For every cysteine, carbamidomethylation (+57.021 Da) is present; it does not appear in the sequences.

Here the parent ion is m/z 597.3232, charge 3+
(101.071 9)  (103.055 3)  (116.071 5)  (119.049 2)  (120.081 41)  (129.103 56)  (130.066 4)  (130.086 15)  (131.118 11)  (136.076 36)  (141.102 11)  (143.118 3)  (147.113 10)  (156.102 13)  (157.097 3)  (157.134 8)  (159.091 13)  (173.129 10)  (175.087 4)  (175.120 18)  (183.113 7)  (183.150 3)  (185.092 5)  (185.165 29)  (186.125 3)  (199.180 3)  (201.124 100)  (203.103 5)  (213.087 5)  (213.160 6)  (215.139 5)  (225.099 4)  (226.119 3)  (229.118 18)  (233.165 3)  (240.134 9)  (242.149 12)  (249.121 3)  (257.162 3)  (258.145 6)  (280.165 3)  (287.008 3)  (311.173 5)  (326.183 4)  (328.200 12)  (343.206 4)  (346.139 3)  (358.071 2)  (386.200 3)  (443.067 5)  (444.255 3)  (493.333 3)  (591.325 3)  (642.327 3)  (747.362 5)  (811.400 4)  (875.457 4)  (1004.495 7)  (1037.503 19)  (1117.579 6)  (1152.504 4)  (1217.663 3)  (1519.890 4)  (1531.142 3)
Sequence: IVSPLKDPEGYFTPAR (probable)
Mods: none; Chemical formula: C83H128N20O24; Calculated mass: 1788.9410 Da; Mass error: +3.8 ppm; Matched intensity: 27%; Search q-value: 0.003; Protein match: ABC transporter substrate-binding protein (FUT82_16130, A0A0B7GUW2); Position in protein: 116-131; Neutral mass: 1788.948 Da; Residues the ladder does not order: I1-V2, S3-D7, P8-E9, G10-Y11, P14-A15
Fragment assignments:
(101.071 9) [?]  (103.055 3) [?]  (116.071 5) [?]  (119.049 2) [?]  (120.081 41) [imm F]  (129.103 56) [?]  (130.066 4) [?]  (130.086 15) [?]  (131.118 11) [?]  (136.076 36) [imm Y]  (141.102 11) [?]  (143.118 3) [?]  (147.113 10) [?]  (156.102 13) [?]  (157.097 3) [?]  (157.134 8) [?]  (159.091 13) [?]  (173.129 10) [?]  (175.087 4) [?]  (175.120 18) [y1]  (183.113 7) [?]  (183.150 3) [?]  (185.092 5) [?]  (185.165 29) [a2]  (186.125 3) [?]  (199.180 3) [?]  (201.124 100) [?]  (203.103 5) [?]  (213.087 5) [?]  (213.160 6) [b2]  (215.139 5) [?]  (225.099 4) [?]  (226.119 3) [?]  (229.118 18) [?]  (233.165 3) [?]  (240.134 9) [?]  (242.149 12) [?]  (249.121 3) [?]  (257.162 3) [?]  (258.145 6) [?]  (280.165 3) [?]  (287.008 3) [?]  (311.173 5) [?]  (326.183 4) [y3-NH3]  (328.200 12) [?]  (343.206 4) [y3]  (346.139 3) [?]  (358.071 2) [?]  (386.200 3) [?]  (443.067 5) [?]  (444.255 3) [y4]  (493.333 3) [?]  (591.325 3) [y5]  (642.327 3) [?]  (747.362 5) [?]  (811.400 4) [y7]  (875.457 4) [?]  (1004.495 7) [?]  (1037.503 19) [y9]  (1117.579 6) [?]  (1152.504 4) [?]  (1217.663 3) [?]  (1519.890 4) [?]  (1531.142 3) [?]

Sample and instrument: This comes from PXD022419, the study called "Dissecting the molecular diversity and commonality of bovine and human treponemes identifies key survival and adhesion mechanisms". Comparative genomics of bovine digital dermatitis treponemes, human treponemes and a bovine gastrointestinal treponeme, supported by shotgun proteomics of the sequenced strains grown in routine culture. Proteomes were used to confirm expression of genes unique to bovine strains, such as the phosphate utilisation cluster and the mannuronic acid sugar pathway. Recorded for this sample: material: cell pellet. Digestion enzyme: trypsin. Spectrometer: Q Exactive.